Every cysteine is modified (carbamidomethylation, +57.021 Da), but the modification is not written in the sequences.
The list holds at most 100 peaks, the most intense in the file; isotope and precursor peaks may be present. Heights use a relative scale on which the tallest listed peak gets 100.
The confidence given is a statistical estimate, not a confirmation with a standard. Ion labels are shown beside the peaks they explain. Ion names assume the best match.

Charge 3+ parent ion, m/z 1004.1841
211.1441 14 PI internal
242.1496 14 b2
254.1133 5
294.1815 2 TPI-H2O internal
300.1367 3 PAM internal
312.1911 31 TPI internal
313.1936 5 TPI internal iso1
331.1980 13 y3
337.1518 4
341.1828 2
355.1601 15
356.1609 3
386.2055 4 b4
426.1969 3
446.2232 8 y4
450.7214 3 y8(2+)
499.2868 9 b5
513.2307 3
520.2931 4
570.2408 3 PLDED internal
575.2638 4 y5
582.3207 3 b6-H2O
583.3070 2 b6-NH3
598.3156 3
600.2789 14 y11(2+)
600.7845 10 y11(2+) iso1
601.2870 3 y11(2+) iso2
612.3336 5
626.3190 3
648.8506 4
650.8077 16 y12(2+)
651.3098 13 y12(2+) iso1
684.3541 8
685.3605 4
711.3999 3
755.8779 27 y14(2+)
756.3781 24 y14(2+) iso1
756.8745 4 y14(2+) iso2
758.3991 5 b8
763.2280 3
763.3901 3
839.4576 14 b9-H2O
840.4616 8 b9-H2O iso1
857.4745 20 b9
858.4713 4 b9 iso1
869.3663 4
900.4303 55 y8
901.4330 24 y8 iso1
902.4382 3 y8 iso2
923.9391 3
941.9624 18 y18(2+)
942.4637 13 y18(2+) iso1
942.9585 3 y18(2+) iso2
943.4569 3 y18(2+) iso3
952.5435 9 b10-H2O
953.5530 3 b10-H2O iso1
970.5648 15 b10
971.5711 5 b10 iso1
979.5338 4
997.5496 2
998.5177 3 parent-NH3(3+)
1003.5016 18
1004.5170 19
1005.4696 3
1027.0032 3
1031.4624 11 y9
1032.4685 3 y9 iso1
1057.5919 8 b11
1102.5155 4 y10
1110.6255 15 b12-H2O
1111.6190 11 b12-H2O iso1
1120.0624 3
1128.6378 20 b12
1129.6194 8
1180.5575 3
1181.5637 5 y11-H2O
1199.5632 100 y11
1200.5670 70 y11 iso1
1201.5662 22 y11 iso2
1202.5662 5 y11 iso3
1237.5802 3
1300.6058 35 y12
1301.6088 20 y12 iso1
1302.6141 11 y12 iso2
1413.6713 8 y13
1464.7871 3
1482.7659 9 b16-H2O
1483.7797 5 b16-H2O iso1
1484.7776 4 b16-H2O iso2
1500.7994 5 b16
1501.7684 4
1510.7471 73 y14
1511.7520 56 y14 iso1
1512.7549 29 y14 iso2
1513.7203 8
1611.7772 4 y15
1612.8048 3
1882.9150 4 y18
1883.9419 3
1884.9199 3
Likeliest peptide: IQSGITGTVISAPSSTPITPAMPLDEDPSK [confident]
Molecular formula: C130H216N32O47S; Calculated monoisotopic mass: 3009.5216 Da; Intensity explained: 85%; Source protein: Zinc finger protein 532 (ZNF532, Q9HCE3); Residues: 719-748; Taxon: Homo sapiens; Stretches of unproven order: I1-Q2, S3-G4, T6-T8, P13-S15, P23-D25, P28-K30

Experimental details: Species sampled: Homo sapiens. The sample: strain: U2OS; extract: His10-SUMO-2 conjugate purification (denaturing). Peptides were produced with trypsin as the protease. Fragment ions were generated by HCD.